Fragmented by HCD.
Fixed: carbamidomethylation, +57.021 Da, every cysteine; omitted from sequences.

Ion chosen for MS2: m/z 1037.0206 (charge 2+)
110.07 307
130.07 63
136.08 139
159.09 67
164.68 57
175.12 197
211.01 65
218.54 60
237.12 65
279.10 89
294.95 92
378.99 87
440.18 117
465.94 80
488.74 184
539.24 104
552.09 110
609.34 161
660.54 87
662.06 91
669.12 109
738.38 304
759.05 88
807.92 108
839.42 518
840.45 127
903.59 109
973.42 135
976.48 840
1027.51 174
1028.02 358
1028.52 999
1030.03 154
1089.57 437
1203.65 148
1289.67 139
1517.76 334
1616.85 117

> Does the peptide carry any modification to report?
The answer is no.

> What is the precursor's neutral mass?
2072.027 Da [(m/z − 1.00728) × 2].

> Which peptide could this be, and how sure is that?
1) QQEAVWELLHTEASYIR | 0.99

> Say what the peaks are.
* 110.07 = H immonium
* 136.08 = Y immonium
* 159.09 = W immonium
* 175.12 = y_1
* 440.18 = b_4-NH3
* 539.24 = b_5-NH3
* 609.34 = y_5
* 738.38 = y_6
* 839.42 = y_7
* 976.48 = y_8
* 1028.02 = parent-H2O++
* 1028.52 = parent-NH3++
* 1089.57 = y_9
* 1517.76 = y_12
* 1616.85 = y_13

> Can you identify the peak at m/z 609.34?
m/z 609.34 is due to y_5, that is, the last 5 residues (ASYIR), charge 1+.